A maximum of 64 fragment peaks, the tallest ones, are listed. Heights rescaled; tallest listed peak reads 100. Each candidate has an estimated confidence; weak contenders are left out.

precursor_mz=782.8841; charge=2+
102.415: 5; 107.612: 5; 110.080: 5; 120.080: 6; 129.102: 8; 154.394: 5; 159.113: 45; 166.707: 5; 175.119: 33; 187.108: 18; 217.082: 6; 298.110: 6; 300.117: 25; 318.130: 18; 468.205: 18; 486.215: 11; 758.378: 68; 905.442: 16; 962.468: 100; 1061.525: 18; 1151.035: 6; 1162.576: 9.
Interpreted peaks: 962.468 is y9, 758.378 is y7, 159.113 is a2, 175.119 is y1, 300.117 is internal SET-18, 1061.525 is y10, 318.130 is internal SET, 187.108 is b2, 905.442 is y8, 486.215 is b5-18, 1162.576 is y11, 120.080 is F immonium, 217.082 is internal SE
Ranking:
- SVSETVGFPNSAVDR, 99%
Monoisotopic mass: 1563.7529 Da
Matched intensity: 85%
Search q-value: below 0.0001
Protein: Mannitol-1-phosphate 5-dehydrogenase (mtlD, P42957)
Protein's organism: Bacillus subtilis
Neutral mass: 1563.754 Da
Order not fixed by the main ion series: S1-V2, S3-E4, P9-D14

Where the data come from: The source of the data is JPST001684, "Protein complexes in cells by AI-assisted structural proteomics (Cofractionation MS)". The biological material was derived from Bacillus subtilis subsp. subtilis str. 168. Recorded for this sample: strain: 168. Protein cleavage by trypsin. Source instrument: Q Exactive.